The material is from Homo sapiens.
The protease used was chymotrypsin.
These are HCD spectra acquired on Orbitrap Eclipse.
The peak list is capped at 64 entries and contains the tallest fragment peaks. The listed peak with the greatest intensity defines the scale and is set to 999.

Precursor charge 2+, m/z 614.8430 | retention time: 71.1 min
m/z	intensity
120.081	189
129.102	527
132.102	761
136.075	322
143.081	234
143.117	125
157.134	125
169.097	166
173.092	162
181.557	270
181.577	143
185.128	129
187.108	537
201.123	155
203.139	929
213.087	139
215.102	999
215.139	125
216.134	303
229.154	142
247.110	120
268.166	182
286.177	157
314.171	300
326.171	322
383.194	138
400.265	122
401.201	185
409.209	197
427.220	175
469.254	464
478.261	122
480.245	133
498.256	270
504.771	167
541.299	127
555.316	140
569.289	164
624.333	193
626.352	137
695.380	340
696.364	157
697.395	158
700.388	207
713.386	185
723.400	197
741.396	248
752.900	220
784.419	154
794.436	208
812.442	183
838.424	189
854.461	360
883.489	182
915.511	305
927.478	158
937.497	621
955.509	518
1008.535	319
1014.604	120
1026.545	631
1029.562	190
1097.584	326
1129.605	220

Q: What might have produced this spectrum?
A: {"VDVSKPDLTAAL": "secure, 99%"}

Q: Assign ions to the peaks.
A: y(1) (132.102), int AA (143.081), int TA (173.092), y(2)-H2O (185.128), a(2) (187.108), y(2) (203.139), int PD (213.087), b(2) (215.102), int LT (215.139), int SK (216.134), a(3) (286.177), b(3) (314.171), int PDL (326.171), b(4)-H2O (383.194), b(4) (401.201), int PDLT (427.220), b(9)-H2O^2+ (469.254), b(9)^2+ (478.261), int PDLTA (498.256), b(10)-H2O^2+ (504.771), int PDLTAA (569.289), b(6) (626.352), y(7) (700.388), b(8) (854.461), y(9) (915.511), b(9)-H2O (937.497), b(9) (955.509), b(10)-H2O (1008.535), b(10) (1026.545), b(11) (1097.584), y(11) (1129.605)